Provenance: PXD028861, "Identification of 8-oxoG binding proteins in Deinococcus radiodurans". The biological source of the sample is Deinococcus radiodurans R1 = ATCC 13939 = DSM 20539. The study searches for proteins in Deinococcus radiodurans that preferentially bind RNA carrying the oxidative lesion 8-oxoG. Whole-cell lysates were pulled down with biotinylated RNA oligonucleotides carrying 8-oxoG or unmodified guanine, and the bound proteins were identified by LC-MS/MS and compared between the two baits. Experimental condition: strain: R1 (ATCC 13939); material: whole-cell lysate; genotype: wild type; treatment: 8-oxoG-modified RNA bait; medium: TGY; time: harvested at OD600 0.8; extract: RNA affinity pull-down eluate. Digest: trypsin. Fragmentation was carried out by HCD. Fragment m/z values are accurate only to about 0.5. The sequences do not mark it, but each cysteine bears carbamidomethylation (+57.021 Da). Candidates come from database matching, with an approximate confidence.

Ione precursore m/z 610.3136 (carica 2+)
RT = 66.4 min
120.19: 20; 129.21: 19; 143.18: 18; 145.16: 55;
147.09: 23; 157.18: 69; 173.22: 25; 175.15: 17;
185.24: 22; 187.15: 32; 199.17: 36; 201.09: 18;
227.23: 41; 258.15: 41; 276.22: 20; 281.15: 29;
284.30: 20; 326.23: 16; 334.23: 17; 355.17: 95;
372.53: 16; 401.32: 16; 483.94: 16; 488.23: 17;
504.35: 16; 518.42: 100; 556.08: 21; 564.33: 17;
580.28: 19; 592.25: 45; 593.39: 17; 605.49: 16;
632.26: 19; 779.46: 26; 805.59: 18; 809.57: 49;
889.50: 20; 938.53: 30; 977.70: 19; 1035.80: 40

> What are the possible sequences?
ALPEGFTIDEK (99%)

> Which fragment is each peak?
F immonium 120.19 | y1-H2O 129.21 | y1 147.09 | a2 157.18 | b2 185.24 | y2 276.22 | y4 504.35 | y9++ 518.42 | y5 605.49 | y7 809.57 | y8 938.53 | y9 1035.80

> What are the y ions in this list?
y1, y2, y4, y5, y7, y8 and y9.

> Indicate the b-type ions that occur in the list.
b2.